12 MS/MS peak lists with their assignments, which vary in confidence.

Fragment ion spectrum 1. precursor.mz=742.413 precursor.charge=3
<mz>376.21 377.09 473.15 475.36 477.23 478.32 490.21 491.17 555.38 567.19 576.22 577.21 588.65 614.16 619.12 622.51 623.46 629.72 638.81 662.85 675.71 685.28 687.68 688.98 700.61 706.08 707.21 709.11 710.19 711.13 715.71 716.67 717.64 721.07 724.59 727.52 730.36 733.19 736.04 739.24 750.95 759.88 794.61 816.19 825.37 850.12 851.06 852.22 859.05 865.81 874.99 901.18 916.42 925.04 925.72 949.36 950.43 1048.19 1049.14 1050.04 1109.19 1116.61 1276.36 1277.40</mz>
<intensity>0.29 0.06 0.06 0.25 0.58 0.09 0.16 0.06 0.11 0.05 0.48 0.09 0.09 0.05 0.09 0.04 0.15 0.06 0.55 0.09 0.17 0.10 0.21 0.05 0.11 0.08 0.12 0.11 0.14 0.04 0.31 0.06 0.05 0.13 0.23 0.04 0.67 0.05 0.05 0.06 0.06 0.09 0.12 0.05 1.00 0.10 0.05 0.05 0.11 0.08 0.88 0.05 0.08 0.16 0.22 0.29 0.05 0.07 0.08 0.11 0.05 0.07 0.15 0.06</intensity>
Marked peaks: y1 +K(+229.16) at 376.21; y2 +T at 477.23; y3 +V at 576.22; y4 +Y at 739.24; y6 +PL at 949.36; y6²⁺ at 475.36; y7²⁺ +C(+57.02) at 555.38; y10²⁺ +QTN(+0.98) at 727.52; b4 at 614.16; b5 +A at 685.28; b9 at 1116.61; b10 +C(+57.02) at 1276.36; b10²⁺ at 638.81; b11²⁺ +P at 687.68; b13²⁺ +LY at 825.37; b14²⁺ +V at 874.99; b15²⁺ +T at 925.72; b10-H2O²⁺ at 629.72; b14-H2O²⁺ at 865.81; b15-H2O²⁺ at 916.42; y1 13C at 377.09; y2 13C at 478.32; y3 13C at 577.21; y6 13C at 950.43; b10 13C at 1277.40
Best match: (+229.16)-AITVASQTN(+0.98)C(+57.02)PLYVTK(+229.16)
Estimated confidence: low
Alternative assignments: (+229.16)-AITVASQ(+0.98)TNC(+57.02)PLYVTK(+229.16) [very low]
Organism: Mus musculus

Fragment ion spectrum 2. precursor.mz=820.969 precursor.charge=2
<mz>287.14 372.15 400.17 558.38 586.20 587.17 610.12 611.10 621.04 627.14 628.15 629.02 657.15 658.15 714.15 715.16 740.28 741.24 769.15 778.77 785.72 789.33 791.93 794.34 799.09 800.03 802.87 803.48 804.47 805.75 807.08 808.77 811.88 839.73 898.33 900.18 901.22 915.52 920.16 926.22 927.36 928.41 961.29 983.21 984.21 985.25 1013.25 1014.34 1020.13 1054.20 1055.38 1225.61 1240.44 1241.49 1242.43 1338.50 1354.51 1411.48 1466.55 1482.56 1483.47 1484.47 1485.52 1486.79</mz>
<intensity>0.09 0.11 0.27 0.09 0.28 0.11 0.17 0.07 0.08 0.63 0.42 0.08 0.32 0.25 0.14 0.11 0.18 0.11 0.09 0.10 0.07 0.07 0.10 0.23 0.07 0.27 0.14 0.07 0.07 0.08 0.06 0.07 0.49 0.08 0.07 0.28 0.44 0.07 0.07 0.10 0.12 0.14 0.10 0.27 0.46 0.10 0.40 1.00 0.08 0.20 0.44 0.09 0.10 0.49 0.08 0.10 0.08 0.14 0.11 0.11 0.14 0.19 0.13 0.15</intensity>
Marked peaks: y7 at 927.36; y8 +G at 984.21; y9 +A at 1055.38; y10 +W at 1241.49; y10²⁺ at 621.04; y11 +L at 1354.51; b1 +(+229.16)-G at 287.14; b2 +L at 400.17; b3 +W at 586.20; b4 +A at 657.15; b5 +G at 714.15; b6 +W at 900.18; b7 +I at 1013.25; b9 +PN(+0.98) at 1225.61; b10 +I at 1338.50; b11 +Q at 1466.55; y5-H2O at 610.12; a2 at 372.15; precursor-H2O²⁺ at 811.88; b3 13C at 587.17; y8 13C at 985.25; y10 13C at 1242.43
Best match: (+229.16)-GLWAGWIPN(+0.98)IQR
Estimated confidence: low
Alternative assignments: (+229.16)-GLWAGWIPNIQR at M+1 [low]
Organism: Mus musculus

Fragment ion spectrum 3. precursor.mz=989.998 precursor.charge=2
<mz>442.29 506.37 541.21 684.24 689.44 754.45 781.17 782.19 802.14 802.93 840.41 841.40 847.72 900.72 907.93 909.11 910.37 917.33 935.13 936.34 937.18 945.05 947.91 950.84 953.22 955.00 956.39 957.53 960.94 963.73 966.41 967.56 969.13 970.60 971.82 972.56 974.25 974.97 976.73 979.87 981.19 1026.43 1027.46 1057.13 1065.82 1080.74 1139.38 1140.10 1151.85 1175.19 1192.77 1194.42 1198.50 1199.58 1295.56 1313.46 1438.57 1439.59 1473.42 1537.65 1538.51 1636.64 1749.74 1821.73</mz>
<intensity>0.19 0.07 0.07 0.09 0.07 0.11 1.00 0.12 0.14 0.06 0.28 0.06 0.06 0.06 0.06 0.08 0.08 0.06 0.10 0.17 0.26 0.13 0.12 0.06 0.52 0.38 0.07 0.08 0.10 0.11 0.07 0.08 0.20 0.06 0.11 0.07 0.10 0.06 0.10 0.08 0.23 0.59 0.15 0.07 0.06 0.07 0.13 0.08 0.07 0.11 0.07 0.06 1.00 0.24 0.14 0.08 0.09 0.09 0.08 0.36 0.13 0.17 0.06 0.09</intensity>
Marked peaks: y4 at 442.29; y5 +V at 541.21; y7 +WL at 840.41; y9 +GE at 1026.43; y11 +GD at 1198.50; y12 +N(+0.98) at 1313.46; y14 +YC(+57.02) at 1636.64; b2 +(+229.16)-LY at 506.37; b4 +C(+57.02)N(+0.98) at 781.17; b6 +GD at 953.22; b8 +GE at 1139.38; b10 +WL at 1438.57; b11 +V at 1537.65; y12-H2O at 1295.56; b6-NH3 at 936.34; precursor-H2O²⁺ at 981.19; b4 13C at 782.19; y7 13C at 841.40; y9 13C at 1027.46; y11 13C at 1199.58; b10 13C at 1439.59; b11 13C at 1538.51
Best match: (+229.16)-LYC(+57.02)N(+0.98)GDGEWLVPIGR
Estimated confidence: high
Mods: a TMT 6/10/11-plex tag on the N-terminus, carbamidomethylation on C3 and deamidation on N4
Organism: Mus musculus

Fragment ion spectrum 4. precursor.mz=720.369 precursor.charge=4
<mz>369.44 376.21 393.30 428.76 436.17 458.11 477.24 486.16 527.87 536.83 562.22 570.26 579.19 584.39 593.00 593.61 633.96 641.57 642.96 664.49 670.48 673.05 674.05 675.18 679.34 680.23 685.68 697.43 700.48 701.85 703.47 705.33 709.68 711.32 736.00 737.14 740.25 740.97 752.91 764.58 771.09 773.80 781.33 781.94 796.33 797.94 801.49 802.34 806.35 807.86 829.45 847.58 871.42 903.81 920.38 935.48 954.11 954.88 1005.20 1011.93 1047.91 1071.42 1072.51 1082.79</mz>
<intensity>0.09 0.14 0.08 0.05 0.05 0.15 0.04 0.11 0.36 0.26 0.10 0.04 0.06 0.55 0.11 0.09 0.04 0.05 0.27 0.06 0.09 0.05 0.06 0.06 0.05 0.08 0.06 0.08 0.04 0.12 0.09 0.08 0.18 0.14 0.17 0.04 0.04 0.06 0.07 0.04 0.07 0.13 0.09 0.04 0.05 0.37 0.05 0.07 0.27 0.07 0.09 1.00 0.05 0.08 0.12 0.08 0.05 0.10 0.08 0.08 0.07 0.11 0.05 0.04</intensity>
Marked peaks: y4 at 458.11; y16²⁺ at 797.94; y17²⁺ +V at 847.58; y19²⁺ +TI at 954.88; y20²⁺ +D at 1011.93; b5²⁺ at 393.30; b7²⁺ +AD at 486.16; b8²⁺ +T at 536.83; b9²⁺ +I at 593.61; b10²⁺ +V at 642.96; b13²⁺ +N(+0.98)GA at 764.58; b20³⁺ at 736.00
Best match: (+229.16)-FSHLAADTIVN(+0.98)GAATSHLAPTDPADR
Estimated confidence: fairly high
Mods: a TMT 6/10/11-plex tag on the N-terminus and deamidation on N11
Organism: Mus musculus

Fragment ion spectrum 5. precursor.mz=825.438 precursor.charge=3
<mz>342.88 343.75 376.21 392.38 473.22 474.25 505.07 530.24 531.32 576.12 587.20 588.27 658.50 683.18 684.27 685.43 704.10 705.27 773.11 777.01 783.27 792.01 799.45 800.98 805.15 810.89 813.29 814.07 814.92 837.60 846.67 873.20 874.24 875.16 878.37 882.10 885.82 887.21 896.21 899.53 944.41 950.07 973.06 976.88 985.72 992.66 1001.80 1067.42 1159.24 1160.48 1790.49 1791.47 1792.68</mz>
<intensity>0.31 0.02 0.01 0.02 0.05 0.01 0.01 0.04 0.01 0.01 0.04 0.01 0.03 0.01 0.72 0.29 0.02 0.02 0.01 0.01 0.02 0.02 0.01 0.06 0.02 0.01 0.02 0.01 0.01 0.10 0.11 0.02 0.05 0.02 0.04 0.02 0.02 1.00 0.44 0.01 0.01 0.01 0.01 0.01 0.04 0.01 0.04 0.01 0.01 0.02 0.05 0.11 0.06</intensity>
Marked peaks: y2 +PK(+229.16) at 473.22; y3 +G at 530.24; y4 +G at 587.20; y5 +P at 684.27; y5²⁺ at 342.88; y6²⁺ +V at 392.38; y11²⁺ at 658.50; y14²⁺ +GDI at 800.98; y18²⁺ at 985.72; b6 at 704.10; b8 +GL at 874.24; b16²⁺ at 846.67; b17 +V at 1790.49; b17²⁺ at 896.21; b20²⁺ +PGG at 1001.80; y14-H2O²⁺ at 792.01; b16-H2O²⁺ at 837.60; b17-H2O²⁺ at 887.21; y2 13C at 474.25; y3 13C at 531.32; y4 13C at 588.27; y5 13C at 685.43; b8 13C at 875.16
Best match: DLLYAQGLGDITDTNTVPGGPK(+229.16)
Estimated confidence: high
Mods: a TMT 6/10/11-plex tag on K22
Organism: Mus musculus

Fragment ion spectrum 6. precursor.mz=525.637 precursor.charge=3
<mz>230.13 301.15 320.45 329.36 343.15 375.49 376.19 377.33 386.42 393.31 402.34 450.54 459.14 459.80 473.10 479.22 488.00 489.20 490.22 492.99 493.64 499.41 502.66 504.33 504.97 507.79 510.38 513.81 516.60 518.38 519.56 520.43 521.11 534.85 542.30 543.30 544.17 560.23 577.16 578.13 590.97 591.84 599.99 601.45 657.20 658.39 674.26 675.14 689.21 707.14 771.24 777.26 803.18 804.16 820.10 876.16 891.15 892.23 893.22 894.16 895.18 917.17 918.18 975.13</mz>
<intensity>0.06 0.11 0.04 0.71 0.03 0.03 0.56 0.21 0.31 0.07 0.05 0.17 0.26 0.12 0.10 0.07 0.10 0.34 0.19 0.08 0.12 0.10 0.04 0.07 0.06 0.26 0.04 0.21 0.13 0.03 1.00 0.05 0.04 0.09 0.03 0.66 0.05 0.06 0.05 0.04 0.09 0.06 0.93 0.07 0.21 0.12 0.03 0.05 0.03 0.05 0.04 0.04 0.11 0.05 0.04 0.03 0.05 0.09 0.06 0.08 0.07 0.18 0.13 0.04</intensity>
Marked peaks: y1 +K(+229.16) at 376.19; y2 +L at 489.20; y3 +A at 560.23; y4²⁺ +P at 329.36; y5 +N at 771.24; y5²⁺ at 386.42; b2 +(+229.16)-EN at 473.10; b4 +TT at 675.14; b5 +Q at 803.18; b6 +N at 917.17; b6²⁺ at 459.14; b7²⁺ +P at 507.79; b8²⁺ +A at 543.30; b9²⁺ +L at 599.99; y4 or b4-H2O at 657.20; precursor-H2O³⁺ at 519.56; b5 13C at 804.16; b6 13C at 918.18
Best match: (+229.16)-ENTTQNPALK(+229.16) at M+1
Estimated confidence: high
Mods: a TMT 6/10/11-plex tag on the N-terminus and a TMT 6/10/11-plex tag on K10
Organism: Mus musculus

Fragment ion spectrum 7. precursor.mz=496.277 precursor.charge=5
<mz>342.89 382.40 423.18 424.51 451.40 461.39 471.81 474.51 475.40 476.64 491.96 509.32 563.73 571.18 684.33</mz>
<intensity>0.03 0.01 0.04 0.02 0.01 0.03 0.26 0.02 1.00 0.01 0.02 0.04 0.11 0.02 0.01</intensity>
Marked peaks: b1 +(+229.16)-I at 342.89; b2 +E at 471.81
Best match: (+229.16)-IEVLYTPTAMIRPEPAH(+57.02)PR
Estimated confidence: very low
Alternative assignments: (+229.16)-IEVLYTPTAM(+57.02)IRPEPAHPR [very low]

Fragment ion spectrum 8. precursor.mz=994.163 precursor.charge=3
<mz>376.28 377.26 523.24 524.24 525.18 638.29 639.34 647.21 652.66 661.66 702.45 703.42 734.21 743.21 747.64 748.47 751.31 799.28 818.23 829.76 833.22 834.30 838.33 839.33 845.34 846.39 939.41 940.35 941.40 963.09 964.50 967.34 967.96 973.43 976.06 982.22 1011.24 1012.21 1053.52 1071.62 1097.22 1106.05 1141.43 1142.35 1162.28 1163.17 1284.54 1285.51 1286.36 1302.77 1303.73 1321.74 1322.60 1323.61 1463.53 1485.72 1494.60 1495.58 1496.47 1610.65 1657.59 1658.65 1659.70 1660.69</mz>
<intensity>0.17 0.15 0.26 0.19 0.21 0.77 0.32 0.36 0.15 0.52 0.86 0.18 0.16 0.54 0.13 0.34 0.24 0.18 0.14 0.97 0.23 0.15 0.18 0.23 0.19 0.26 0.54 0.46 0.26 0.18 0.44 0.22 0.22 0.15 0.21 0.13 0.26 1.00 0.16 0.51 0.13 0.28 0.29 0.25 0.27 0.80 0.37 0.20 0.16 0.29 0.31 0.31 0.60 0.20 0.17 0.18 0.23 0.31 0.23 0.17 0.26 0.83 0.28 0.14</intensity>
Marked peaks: y1 +K(+229.16) at 376.28; y2 +F at 523.24; y3 +D at 638.29; y4 +I at 751.31; y5 +S at 838.33; y6 +T at 939.41; y10 at 1321.74; y11²⁺ +Y at 743.21; y12²⁺ +I at 799.28; b4 at 647.21; b5 +W at 833.22; b11 at 1494.60; b11²⁺ at 747.64; b12 +Y at 1657.59; b12²⁺ at 829.76; y3 13C at 639.34; b5 13C at 834.30
Best match: (+229.16)-C(+57.02)SAVWSEDGC(+57.02)IYPATITSIDFK(+229.16) at M+2
Estimated confidence: high
Mods: a TMT 6/10/11-plex tag on the N-terminus, carbamidomethylation on C1, carbamidomethylation on C10 and a TMT 6/10/11-plex tag on K22

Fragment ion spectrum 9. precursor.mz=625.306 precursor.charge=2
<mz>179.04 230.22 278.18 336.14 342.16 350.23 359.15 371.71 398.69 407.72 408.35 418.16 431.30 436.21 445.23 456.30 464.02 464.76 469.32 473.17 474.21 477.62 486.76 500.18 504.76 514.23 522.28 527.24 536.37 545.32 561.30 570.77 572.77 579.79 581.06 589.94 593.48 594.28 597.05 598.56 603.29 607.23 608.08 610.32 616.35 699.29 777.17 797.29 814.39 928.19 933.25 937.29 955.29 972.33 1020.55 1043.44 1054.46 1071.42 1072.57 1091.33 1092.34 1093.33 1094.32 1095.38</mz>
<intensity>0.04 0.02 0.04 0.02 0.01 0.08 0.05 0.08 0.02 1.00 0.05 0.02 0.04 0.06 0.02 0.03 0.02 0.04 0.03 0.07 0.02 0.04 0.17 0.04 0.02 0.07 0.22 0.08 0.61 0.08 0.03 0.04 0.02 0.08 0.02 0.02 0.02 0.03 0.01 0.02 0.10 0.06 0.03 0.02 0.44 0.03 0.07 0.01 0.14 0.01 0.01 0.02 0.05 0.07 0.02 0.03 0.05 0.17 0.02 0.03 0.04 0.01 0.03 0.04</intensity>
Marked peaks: y1 +C(+57.02) at 179.04; y2 +V at 278.18; y7 at 777.17; b2 +(+229.16)-SR at 473.17; b4 +PE at 699.29; b4²⁺ at 350.23; b5 +N(+0.98) at 814.39; b5²⁺ at 407.72; b7 +GT at 972.33; b7²⁺ at 486.76; b8 +V at 1071.42; b8²⁺ at 536.37; b2-NH3 at 456.30; b7-NH3 at 955.29; b8-NH3 at 1054.46; b8-H2O²⁺ at 527.24; precursor-H2O²⁺ at 616.35; b2 13C at 474.21; b8 13C at 1072.57
Best match: (+229.16)-SRPEN(+0.98)GTVC(+57.02)
Estimated confidence: high
Mods: a TMT 6/10/11-plex tag on the N-terminus, deamidation on N5 and carbamidomethylation on C9
Organism: Mus musculus

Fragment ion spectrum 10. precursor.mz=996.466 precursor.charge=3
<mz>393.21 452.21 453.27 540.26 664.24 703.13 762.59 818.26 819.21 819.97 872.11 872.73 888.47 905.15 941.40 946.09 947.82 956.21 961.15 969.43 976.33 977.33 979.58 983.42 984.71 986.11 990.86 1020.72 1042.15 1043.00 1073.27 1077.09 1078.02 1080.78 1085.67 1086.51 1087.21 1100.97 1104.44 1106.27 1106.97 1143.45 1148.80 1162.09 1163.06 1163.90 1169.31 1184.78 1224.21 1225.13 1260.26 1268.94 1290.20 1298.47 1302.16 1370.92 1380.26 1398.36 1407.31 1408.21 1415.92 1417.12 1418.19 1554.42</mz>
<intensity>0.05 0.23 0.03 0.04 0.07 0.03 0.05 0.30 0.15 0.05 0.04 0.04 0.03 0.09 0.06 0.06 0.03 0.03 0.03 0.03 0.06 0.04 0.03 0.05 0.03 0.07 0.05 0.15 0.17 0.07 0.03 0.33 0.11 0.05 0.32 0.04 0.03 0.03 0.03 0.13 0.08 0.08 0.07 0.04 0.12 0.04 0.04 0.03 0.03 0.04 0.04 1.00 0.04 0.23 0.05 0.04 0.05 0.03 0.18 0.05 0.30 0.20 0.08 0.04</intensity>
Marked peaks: y3 +YNR at 452.21; y5 +PD at 664.24; y7 +QL at 905.15; y17²⁺ at 941.40; y19²⁺ +QC(+57.02) at 1085.67; y22²⁺ +FYD at 1298.47; b1 +(+229.16)-Y at 393.21; b2 +F at 540.26; b4 +YD at 818.26; b16²⁺ at 1042.15; b20²⁺ at 1268.94; b22²⁺ +YN at 1407.31; b6 or b17²⁺ at 1106.27; b4 13C at 819.21
Best match: (+229.16)-YFYDQC(+57.02)PAVAGYGPIEQLPDYNR with a sodium ion in place of a proton (+21.982 Da); the site is not settled
Estimated confidence: low

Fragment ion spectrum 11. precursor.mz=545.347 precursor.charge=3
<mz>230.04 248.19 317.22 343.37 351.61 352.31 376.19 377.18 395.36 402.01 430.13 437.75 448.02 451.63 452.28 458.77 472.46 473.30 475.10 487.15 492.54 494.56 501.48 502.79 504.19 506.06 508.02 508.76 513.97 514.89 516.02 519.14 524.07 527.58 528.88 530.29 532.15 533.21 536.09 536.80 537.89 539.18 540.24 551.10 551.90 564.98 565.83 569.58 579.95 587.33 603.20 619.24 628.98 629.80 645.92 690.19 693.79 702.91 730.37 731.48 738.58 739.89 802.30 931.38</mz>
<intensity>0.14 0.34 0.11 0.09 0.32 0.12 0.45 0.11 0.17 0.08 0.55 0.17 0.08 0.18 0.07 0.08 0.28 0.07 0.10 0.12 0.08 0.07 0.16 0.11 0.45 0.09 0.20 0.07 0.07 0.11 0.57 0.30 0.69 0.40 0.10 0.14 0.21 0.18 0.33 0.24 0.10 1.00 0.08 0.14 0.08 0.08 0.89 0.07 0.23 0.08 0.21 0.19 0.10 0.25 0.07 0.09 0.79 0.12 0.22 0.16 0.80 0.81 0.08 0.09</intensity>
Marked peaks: y1 +K(+229.16) at 376.19; y2 +V at 475.10; y3 +G at 532.15; y4 +A at 603.20; y7 +SIQ at 931.38; y8²⁺ +D at 524.07; b1 +(+229.16)-K(+229.16) at 587.33; b2²⁺ +D at 351.61; b3²⁺ +S at 395.36; b4²⁺ +I at 451.63; b5²⁺ +Q at 516.02; b6²⁺ +A at 551.10; b7²⁺ +G at 579.95; precursor-H2O³⁺ at 539.18; y1 13C at 377.18
Best match: (+229.16)-K(+229.16)DSIQAGVK(+229.16) at M+1
Estimated confidence: high
Mods: a TMT 6/10/11-plex tag on the N-terminus, a TMT 6/10/11-plex tag on K1 and a TMT 6/10/11-plex tag on K9
Organism: Mus musculus

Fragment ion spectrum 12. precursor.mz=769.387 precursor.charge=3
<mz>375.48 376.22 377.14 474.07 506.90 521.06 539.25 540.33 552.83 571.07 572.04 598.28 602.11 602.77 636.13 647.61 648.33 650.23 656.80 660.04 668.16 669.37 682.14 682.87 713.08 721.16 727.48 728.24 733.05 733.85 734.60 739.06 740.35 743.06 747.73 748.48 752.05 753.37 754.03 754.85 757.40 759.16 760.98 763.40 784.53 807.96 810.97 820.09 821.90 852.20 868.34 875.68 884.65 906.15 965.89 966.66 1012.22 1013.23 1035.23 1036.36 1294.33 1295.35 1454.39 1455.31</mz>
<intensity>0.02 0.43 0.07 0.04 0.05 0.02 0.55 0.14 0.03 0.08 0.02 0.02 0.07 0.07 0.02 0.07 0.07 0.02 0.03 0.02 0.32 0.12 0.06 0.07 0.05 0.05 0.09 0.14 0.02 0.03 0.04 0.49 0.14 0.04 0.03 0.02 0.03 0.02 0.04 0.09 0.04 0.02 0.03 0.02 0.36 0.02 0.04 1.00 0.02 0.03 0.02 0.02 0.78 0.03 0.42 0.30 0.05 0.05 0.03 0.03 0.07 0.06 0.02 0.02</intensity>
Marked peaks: y1 +K(+229.16) at 376.22; y2 +Y at 539.25; y3 +E at 668.16; y4 +A at 739.06; y5 +L at 852.20; y6 +C(+57.02) at 1012.22; b3 +(+229.16)-DLI at 571.07; b5 +N(+0.98)G at 743.06; b6 +Y at 906.15; b7 +E at 1035.23; b8²⁺ +C(+57.02) at 598.28; b9 +V at 1294.33; b9²⁺ at 647.61; b10 +C(+57.02) at 1454.39; b10²⁺ at 728.24; b11²⁺ +L at 784.53; b12²⁺ +A at 820.09; b13²⁺ +E at 884.65; b14²⁺ +Y at 965.89; y3-H2O at 650.23; y4-H2O at 721.16; y1 13C at 377.14; y2 13C at 540.33; b3 13C at 572.04; b9 13C at 1295.35; b10 13C at 1455.31
Best match: (+229.16)-DLIN(+0.98)GYEC(+57.02)VC(+57.02)LAEYK(+229.16)
Estimated confidence: fairly high
Mods: a TMT 6/10/11-plex tag on the N-terminus, deamidation on N4, carbamidomethylation on C8, carbamidomethylation on C10 and a TMT 6/10/11-plex tag on K15
Organism: Mus musculus

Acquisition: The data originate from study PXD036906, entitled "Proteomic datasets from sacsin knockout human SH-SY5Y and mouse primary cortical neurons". The sample under study is from Mus musculus. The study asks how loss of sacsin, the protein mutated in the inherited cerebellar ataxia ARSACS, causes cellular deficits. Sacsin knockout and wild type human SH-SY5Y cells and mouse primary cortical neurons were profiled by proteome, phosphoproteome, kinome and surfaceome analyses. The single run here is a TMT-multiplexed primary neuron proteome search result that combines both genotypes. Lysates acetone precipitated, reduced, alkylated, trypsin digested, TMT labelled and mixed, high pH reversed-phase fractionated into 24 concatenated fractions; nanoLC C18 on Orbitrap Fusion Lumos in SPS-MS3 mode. The digestion used trypsin. The fragmentation method was CID. Low-resolution MS/MS; allow 0.5 m/z on fragment masses.